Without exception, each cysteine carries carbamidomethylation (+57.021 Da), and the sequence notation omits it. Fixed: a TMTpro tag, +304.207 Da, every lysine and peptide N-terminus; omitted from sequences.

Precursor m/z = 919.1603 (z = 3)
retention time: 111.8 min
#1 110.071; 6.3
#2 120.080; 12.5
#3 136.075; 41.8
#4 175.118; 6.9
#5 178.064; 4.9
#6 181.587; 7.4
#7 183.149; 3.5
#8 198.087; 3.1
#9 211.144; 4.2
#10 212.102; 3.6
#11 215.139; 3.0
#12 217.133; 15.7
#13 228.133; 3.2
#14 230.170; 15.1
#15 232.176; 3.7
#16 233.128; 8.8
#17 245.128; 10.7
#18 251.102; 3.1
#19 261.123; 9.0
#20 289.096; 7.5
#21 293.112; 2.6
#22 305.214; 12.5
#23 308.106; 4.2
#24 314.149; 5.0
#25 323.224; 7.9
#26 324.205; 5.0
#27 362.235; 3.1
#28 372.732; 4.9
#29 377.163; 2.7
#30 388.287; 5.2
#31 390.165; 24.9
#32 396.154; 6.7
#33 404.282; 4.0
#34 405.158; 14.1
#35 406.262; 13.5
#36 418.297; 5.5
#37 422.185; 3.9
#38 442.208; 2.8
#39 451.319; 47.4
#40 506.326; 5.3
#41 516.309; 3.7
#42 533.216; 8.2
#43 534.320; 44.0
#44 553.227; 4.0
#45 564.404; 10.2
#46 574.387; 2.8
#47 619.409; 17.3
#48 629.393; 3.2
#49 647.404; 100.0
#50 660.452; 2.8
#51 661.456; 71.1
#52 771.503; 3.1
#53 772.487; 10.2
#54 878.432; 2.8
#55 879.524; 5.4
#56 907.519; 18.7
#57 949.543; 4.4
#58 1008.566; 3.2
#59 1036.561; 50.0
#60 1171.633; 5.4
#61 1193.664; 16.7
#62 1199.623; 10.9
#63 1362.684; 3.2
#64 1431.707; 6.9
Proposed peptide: TQLPYEYYSLPFCQPIK 99%
Formula: C118[13C]14H197N23[15N]4O34S
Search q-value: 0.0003
Taxon: Mus musculus
Residues the ladder does not order: P4-Y5, S9-L10, P11-F12, C13-Q14
Ions assigned: imm F = 120.080; imm Y = 136.075; int LP-CO = 183.149; int LP = 211.144; int PF-CO = 217.133; int PY-CO = 233.128; int PF = 245.128; int YS = 251.102; int PY = 261.123; int CQ = 289.096; int YE = 293.112; intact tag = 305.214; int FC = 308.106; int PYE = 390.165; int PFC = 405.158; b1 = 406.262; y1 = 451.319; a2 = 506.326; b2-H2O = 516.309; int PFCQ = 533.216; b2 = 534.320; int PYEY = 553.227; y2 = 564.404; a3 = 619.409; b3-H2O = 629.393; b3 = 647.404; y3 = 661.456; y4-H2O = 771.503; y4-NH3 = 772.487; a5 = 879.524; b5 = 907.519; y5 = 949.543; a6 = 1008.566; b6 = 1036.561; a7 = 1171.633; y7 = 1193.664; b7 = 1199.623; b8 = 1362.684; b9-H2O = 1431.707

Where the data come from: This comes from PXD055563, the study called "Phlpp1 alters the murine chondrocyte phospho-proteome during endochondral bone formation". The sample was sourced from Mus musculus. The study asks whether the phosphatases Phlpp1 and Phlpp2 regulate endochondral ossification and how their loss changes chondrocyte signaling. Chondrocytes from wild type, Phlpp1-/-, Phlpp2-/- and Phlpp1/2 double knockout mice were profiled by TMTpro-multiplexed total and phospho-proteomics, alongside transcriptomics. Conditions of this sample: material: chondrocytes; extract: total protein (unenriched); fraction: 03. Digestion: trypsin. Acquisition was done on Orbitrap Fusion Lumos.